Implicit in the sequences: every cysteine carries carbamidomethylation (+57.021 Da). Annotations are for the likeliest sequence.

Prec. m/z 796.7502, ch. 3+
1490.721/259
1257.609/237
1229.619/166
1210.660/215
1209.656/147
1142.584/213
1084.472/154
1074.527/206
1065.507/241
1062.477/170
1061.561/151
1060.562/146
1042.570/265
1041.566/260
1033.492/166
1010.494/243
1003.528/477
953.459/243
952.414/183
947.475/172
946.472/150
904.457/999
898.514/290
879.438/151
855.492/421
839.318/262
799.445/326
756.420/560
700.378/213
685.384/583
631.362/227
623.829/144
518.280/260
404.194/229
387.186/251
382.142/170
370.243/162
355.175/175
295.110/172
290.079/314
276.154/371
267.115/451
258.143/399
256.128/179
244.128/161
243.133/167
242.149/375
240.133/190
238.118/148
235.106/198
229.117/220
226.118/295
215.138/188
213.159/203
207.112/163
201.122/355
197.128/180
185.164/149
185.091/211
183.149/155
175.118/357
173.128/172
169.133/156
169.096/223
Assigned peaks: y2 +EK at 276.154 | y4 +LE at 518.280 | y5 +I at 631.362 | y8 +GTD at 904.457 | y9 +V at 1003.528 | y11^2 +DK at 623.829 | y13 +ED at 1490.721 | y17^2 at 953.459 | b3 +KLQ at 370.243 | b6 +IGC at 700.378 | b7 +V at 799.445 | b8 +V at 898.514 | b10 +ED at 1142.584 | b11 +D at 1257.609 | b16^2 at 879.438 | y2-H2O at 258.143 | y3-H2O at 387.186 | y11-NH3 at 1229.619 | y19-NH3^2 at 1065.507
Proposed peptides:
#1 KLQIGCVVEDDKVGTDILEEK | high
PTMs: only the fixed ones
Elemental formula: C102H174N26O37S
Calculated mass: 2387.2254 Da
Error: +1.4 ppm
Share of listed intensity explained: 35%
Bond coverage: 12 of 20
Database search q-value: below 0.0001
Species: Sparus aurata
Precursor neutral mass: 2387.229 Da
Residues the ladder does not order: K1-Q3, G5-C6, E9-D10, G14-D16, L18-E19, E20-K21

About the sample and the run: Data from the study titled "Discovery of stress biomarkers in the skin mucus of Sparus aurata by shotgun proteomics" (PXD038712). The sample is from Sparus aurata. Sample conditions: material: skin mucus; treatment: hypoxia. Digestion of the proteins employed trypsin. The spectra were recorded on Q Exactive.